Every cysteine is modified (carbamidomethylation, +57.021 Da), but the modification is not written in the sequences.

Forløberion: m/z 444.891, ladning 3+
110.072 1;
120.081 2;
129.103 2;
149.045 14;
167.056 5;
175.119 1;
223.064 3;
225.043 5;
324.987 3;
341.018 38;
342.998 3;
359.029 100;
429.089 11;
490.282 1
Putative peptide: KMDMTHVLAMR
Posterior probability: 60%
Other possibilities: none
Neutral mass: 1331.651 Da
Labelled peaks: [(110.07, "imm H"), (175.12, "y1"), (490.28, "y4")]

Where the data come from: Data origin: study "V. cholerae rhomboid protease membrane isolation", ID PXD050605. Biological source: Vibrio cholerae O1 biovar El Tor str. N16961. Sample details: strain: N16961; material: membrane fraction; fraction: gel band 10. Digestion protease: trypsin. Acquired on Orbitrap Fusion Lumos.